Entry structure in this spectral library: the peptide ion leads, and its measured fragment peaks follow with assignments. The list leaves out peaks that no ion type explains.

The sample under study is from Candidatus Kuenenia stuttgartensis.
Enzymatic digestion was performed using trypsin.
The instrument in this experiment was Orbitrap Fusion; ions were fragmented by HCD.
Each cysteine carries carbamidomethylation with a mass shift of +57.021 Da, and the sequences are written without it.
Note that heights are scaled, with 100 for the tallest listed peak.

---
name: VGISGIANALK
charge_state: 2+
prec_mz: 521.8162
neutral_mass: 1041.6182
productMz: [129.103, 130.087, 143.119, 147.114, 157.098, 157.134, 171.114, 173.129, 185.130, 186.088, 201.125, 240.135, 242.188, 257.126, 258.146, 260.198, 270.183, 299.173, 315.168, 329.184, 331.236, 339.204, 357.215, 370.210, 386.241, 414.237, 428.252, 445.279, 463.279, 499.290, 512.814, 516.317, 629.401, 686.423, 755.445, 756.425, 773.455, 783.440, 886.540, 925.552, 943.562]
int: [5, 2, 10, 4, 8, 1, 3, 3, 1, 1, 6, 2, 2, 3, 7, 3, 5, 2, 2, 1, 4, 3, 4, 2, 1, 2, 2, 7, 2, 1, 2, 19, 8, 36, 3, 2, 100, 2, 9, 1, 38]
annotation: ["a2", "y1-NH3", "internal GI-CO", "y1", "b2", "internal IA-CO", "internal GI", "internal IS-CO", "internal IA", "internal AN", "internal IS", "internal GIS-H2O", "a3", "internal ANA", "internal GIS", "y2", "b3", "internal IAN", "internal GISG", "internal SGIA", "y3", "b4-H2O", "b4", "internal IANA", "a5", "b5", "y4-NH3", "y4", "y10-H2O++", "y5-NH3", "precursor-H2O++", "y5", "y6", "y7", "y8-H2O", "y8-NH3", "y8", "b9", "y9", "y10-H2O", "y10"]
ID confidence: 0.99

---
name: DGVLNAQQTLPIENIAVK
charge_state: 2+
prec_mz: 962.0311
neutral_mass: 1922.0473
productMz: [147.114, 228.135, 244.130, 246.183, 257.126, 272.126, 299.173, 314.147, 317.220, 340.188, 385.210, 430.304, 454.232, 471.258, 482.227, 499.254, 544.348, 553.264, 567.316, 570.291, 638.355, 673.391, 681.324, 698.352, 809.381, 883.529, 909.446, 927.458, 996.614, 1022.532, 1040.540, 1097.662, 1207.715, 1208.695, 1225.721, 1336.754, 1353.780, 1424.816, 1425.819, 1538.864, 1539.864]
int: [6, 7, 9, 6, 3, 41, 8, 7, 12, 7, 6, 5, 18, 3, 13, 5, 12, 15, 11, 18, 11, 11, 6, 4, 4, 100, 5, 4, 25, 5, 3, 31, 3, 13, 20, 11, 12, 10, 14, 8, 11]
annotation: ["y1", "internal LN", "a3", "y2", "internal QQ", "b3", "internal LNA", "internal NAQ", "y3", "internal PIE", "b4", "y4", "internal PIEN", "a5", "b5-NH3", "b5", "y5", "b6-NH3", "internal PIENI", "b6", "internal PIENIA", "y6", "b7-NH3", "b7", "b8-NH3", "y8", "b9-H2O", "b9", "y9", "b10-H2O", "b10", "y10", "y11-H2O", "y11-NH3", "y11", "y12-NH3", "y12", "y13", "y13 iso1", "y14", "y14 iso1"]
ID confidence: 0.99

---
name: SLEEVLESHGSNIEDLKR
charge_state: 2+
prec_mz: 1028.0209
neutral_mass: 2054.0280
productMz: [173.129, 175.120, 201.124, 259.094, 303.215, 312.157, 330.168, 358.162, 416.300, 441.201, 459.211, 471.247, 530.285, 531.328, 540.269, 558.280, 584.810, 628.326, 653.354, 660.371, 671.364, 683.842, 692.847, 740.386, 749.390, 773.455, 798.924, 800.407, 854.440, 863.446, 869.430, 887.441, 887.499, 918.963, 927.967, 974.532, 996.506, 1006.488, 1019.021, 1024.499, 1031.552, 1081.523, 1168.613, 1255.645, 1282.600, 1366.679, 1384.687, 1395.682, 1497.773, 1524.727, 1596.841, 1639.751, 1880.932]
int: [12, 36, 21, 17, 8, 5, 20, 14, 51, 8, 56, 6, 16, 21, 17, 41, 8, 14, 8, 14, 15, 6, 11, 7, 36, 9, 32, 11, 10, 26, 8, 7, 14, 8, 29, 25, 9, 14, 53, 12, 99, 12, 71, 100, 6, 7, 63, 8, 54, 8, 11, 21, 13]
annotation: ["a2", "y1", "b2", "internal EE", "y2", "b3-H2O", "b3", "internal EEV", "y3", "b4-H2O", "b4", "internal LEEV", "a5", "y4", "b5-H2O", "b5", "y10++", "y11++", "b6-H2O", "y5", "b6", "y12-H2O++", "y12++", "y13-H2O++", "y13++", "y6", "y14++", "b7", "y15-H2O++", "y15++", "b8-H2O", "b8", "y7", "y16-H2O++", "y16++", "y8", "a9", "b9-H2O", "precursor-H2O++", "b9", "y9", "b10", "y10", "y11", "b12", "y12-H2O", "y12", "b13", "y13", "b14", "y14", "b15", "b17"]
ID confidence: 0.99

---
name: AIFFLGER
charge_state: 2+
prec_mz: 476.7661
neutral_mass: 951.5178
productMz: [120.082, 157.134, 158.093, 175.120, 185.130, 187.072, 233.166, 261.161, 267.151, 287.137, 295.146, 300.157, 304.163, 332.199, 344.158, 361.185, 408.230, 457.243, 474.269, 604.313, 621.339, 750.397, 751.380, 768.408, 881.493]
int: [36, 62, 2, 12, 20, 2, 4, 3, 19, 3, 10, 1, 1, 6, 6, 20, 2, 5, 42, 2, 48, 1, 2, 100, 1]
annotation: ["immonium F", "a2", "y1-NH3", "y1", "b2", "internal GE", "internal IF-CO", "internal IF", "internal FF-CO", "y2-NH3", "internal FF", "internal LGE", "y2", "b3", "y3-NH3", "y3", "internal IFF", "y4-NH3", "y4", "y5-NH3", "y5", "y6-H2O", "y6-NH3", "y6", "y7"]
ID confidence: 0.99

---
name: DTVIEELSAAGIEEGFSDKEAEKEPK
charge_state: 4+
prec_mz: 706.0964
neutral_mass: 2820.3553
productMz: [120.082, 129.103, 131.082, 147.114, 159.078, 173.129, 183.114, 185.166, 189.088, 199.073, 201.125, 213.161, 215.140, 217.083, 226.156, 231.099, 241.083, 243.135, 244.167, 259.094, 287.137, 298.141, 316.152, 342.204, 354.168, 355.199, 372.178, 373.210, 429.236, 471.248, 485.263, 501.306, 540.269, 558.280, 580.796, 630.349, 654.332, 669.313, 682.842, 687.323, 701.388, 738.359, 747.364, 800.407, 802.880, 811.885, 830.431, 868.427, 868.929, 887.932, 896.938, 923.453, 932.457, 958.526, 967.976, 1002.485, 1011.492, 1068.034, 1073.552, 1123.550, 1132.556, 1160.586, 1188.072, 1197.077, 1307.654, 1364.679, 1493.717, 1622.760]
int: [4, 12, 4, 4, 6, 5, 4, 18, 31, 25, 5, 8, 26, 35, 12, 8, 8, 32, 56, 24, 4, 74, 31, 5, 9, 12, 32, 5, 11, 5, 5, 12, 5, 8, 6, 4, 4, 6, 24, 12, 7, 6, 25, 5, 18, 58, 5, 14, 18, 6, 100, 5, 73, 9, 43, 6, 75, 26, 5, 7, 22, 10, 5, 13, 4, 10, 5, 6]
annotation: ["immonium F", "y1-H2O", "internal SA-CO", "y1", "internal SA", "internal TV-CO", "internal TV-H2O", "internal VI-CO", "a2", "b2-H2O", "internal TV", "internal VI", "internal IE-CO", "b2", "y2-H2O", "internal EE-CO", "internal EE-H2O", "internal IE", "y2", "internal EE", "internal SAAG", "b3-H2O", "b3", "internal VIE", "internal IEE-H2O", "y3-H2O", "internal IEE", "y3", "b4", "y8-NH3++", "internal IEEL", "y4", "b5-H2O", "b5", "y10++", "y5", "y11++", "b6-H2O", "y12++", "b6", "y6", "y13-H2O++", "y13++", "b7", "y14-H2O++", "y14++", "y7", "y15++", "y15++ iso1", "y16-H2O++", "y16++", "y17-H2O++", "y17++", "y8", "y18++", "y19-H2O++", "y19++", "y20++", "y9", "y21-H2O++", "y21++", "y10", "y22-H2O++", "y22++", "y11", "y12", "y13", "y14"]
ID confidence: 0.99